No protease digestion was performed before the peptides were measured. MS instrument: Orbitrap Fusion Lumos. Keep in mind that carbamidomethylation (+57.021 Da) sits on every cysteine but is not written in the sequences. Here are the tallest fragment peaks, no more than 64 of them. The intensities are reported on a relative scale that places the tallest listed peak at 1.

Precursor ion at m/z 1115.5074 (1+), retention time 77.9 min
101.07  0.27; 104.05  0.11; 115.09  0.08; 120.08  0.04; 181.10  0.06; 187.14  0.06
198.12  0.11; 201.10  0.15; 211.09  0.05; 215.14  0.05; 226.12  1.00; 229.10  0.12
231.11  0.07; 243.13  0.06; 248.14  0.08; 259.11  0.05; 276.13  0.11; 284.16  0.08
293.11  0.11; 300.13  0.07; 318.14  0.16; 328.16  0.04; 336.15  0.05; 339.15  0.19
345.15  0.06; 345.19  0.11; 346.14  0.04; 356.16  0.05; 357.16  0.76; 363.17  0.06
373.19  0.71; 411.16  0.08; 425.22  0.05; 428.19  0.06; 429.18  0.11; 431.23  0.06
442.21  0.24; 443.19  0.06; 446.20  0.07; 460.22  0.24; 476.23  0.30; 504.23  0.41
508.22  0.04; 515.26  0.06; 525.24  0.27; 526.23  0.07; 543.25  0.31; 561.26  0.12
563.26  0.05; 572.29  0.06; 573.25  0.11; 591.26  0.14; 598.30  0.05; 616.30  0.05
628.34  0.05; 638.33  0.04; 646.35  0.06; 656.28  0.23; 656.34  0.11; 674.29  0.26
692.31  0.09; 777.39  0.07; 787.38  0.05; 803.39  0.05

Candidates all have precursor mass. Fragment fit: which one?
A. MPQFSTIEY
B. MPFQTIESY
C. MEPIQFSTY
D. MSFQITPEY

Candidate A: MPQFSTIEY.

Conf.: confident, 99%
Peak labels: b3+ at 357.16 | internal PQF at 373.19 | b4+ at 504.23 | a4+ at 476.23 | imm. Q at 101.07 | b6-H2O+ at 674.29 | internal PQFS at 460.22 | internal FST-H2O at 318.14 | a2+ at 201.10 | b5+ at 591.26 | b2+ at 229.10 | internal PQFST at 561.26 | y2-H2O+ at 293.11 | b5-H2O+ at 573.25 | imm. M at 104.05 | b6+ at 692.31 | internal QFS-H2O at 345.15 | internal QFS at 363.17 | internal FST at 336.15 | b7-H2O+ at 787.38 | a5+ at 563.26 | imm. F at 120.08